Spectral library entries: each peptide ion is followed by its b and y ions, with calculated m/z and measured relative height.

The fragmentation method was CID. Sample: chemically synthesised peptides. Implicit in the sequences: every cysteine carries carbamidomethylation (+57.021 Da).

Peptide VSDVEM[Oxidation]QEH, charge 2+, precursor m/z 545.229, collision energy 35
156.0768 (rel. 2)(y_1) 187.1077 (rel. 26)(b_2) 280.6103 (rel. 1)(y_4²⁺) 285.1194 (rel. 6)(y_2)
302.1347 (rel. 37)(b_3) 345.1316 (rel. 2)(y_5²⁺) 394.6658 (rel. 38)(y_6²⁺) 401.2031 (rel. 28)(b_4)
413.1779 (rel. 11)(y_3) 452.1793 (rel. 29)(y_7²⁺) 495.6953 (rel. 59)(y_8²⁺) 530.2457 (rel. 26)(b_5)
560.2133 (rel. 38)(y_4) 677.2811 (rel. 9)(b_6) 689.2559 (rel. 100)(y_5) 788.3243 (rel. 37)(y_6)
805.3397 (rel. 5)(b_7) 903.3513 (rel. 78)(y_7) 934.3823 (rel. 8)(b_8) 990.3833 (rel. 15)(y_8)

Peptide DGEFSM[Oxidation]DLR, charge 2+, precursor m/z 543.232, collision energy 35
173.0557 (rel. 7)(b_2) 175.1190 (rel. 6)(y_1) 288.2030 (rel. 20)(y_2) 302.0983 (rel. 41)(b_3)
319.1523 (rel. 4)(y_5²⁺) 392.6866 (rel. 19)(y_6²⁺) 403.2299 (rel. 19)(y_3) 449.1667 (rel. 35)(b_4)
457.2078 (rel. 15)(y_7²⁺) 485.7186 (rel. 31)(y_8²⁺) 550.2654 (rel. 15)(y_4) 637.2974 (rel. 100)(y_5)
683.2341 (rel. 81)(b_6) 784.3658 (rel. 87)(y_6) 798.2610 (rel. 15)(b_7) 911.3452 (rel. 7)(b_8)
913.4084 (rel. 4)(y_7)

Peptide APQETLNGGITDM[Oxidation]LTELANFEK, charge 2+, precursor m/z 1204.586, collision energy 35
423.2238 (rel. 8)(y_3) 426.1983 (rel. 6)(b_4) 527.2460 (rel. 6)(b_5) 537.2667 (rel. 25)(y_4)
608.3038 (rel. 31)(y_5) 640.3301 (rel. 13)(b_6) 721.3879 (rel. 37)(y_6) 754.3730 (rel. 20)(b_7)
811.3945 (rel. 5)(b_8) 850.4305 (rel. 26)(y_7) 868.4159 (rel. 6)(b_9) 941.4667 (rel. 1)(y_17²⁺)
951.4782 (rel. 34)(y_8) 981.5000 (rel. 27)(b_10) 1056.5120 (rel. 1)(y_19²⁺) 1064.5623 (rel. 22)(y_9)
1082.5476 (rel. 9)(b_11) 1120.5411 (rel. 13)(y_20²⁺) 1169.0676 (rel. 18)(y_21²⁺) 1211.5977 (rel. 15)(y_10)
1326.6246 (rel. 33)(y_11) 1344.6100 (rel. 4)(b_13) 1427.6722 (rel. 100)(y_12) 1457.6941 (rel. 9)(b_14)
1540.7563 (rel. 22)(y_13) 1558.7417 (rel. 6)(b_15) 1597.7778 (rel. 30)(y_14) 1654.7993 (rel. 68)(y_15)
1687.7843 (rel. 15)(b_16) 1768.8422 (rel. 46)(y_16) 1800.8684 (rel. 14)(b_17) 1871.9055 (rel. 13)(b_18)
1881.9263 (rel. 15)(y_17) 1982.9739 (rel. 12)(y_18) 1985.9485 (rel. 6)(b_19)

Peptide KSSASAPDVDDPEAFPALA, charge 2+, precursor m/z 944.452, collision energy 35
371.2289 (rel. 34)(y_4) 461.2354 (rel. 2)(b_5) 518.2973 (rel. 12)(y_5) 532.2725 (rel. 16)(b_6)
585.7673 (rel. 1)(b_12²⁺) 589.3344 (rel. 2)(y_6) 629.3253 (rel. 2)(b_7) 744.3522 (rel. 4)(b_8)
759.3414 (rel. 6)(b_15²⁺) 807.8677 (rel. 2)(b_16²⁺) 815.4298 (rel. 22)(y_8) 843.4207 (rel. 38)(b_9)
899.9283 (rel. 65)(b_18²⁺) 930.4567 (rel. 5)(y_9) 958.4476 (rel. 9)(b_10) 1045.4836 (rel. 4)(y_10)
1073.4746 (rel. 26)(b_11) 1144.5521 (rel. 3)(y_11) 1299.5699 (rel. 8)(b_13) 1356.6318 (rel. 20)(y_13)
1370.6071 (rel. 20)(b_14) 1427.6689 (rel. 3)(y_14) 1514.7009 (rel. 2)(y_15) 1517.6754 (rel. 100)(b_15)
1585.7380 (rel. 1)(y_16)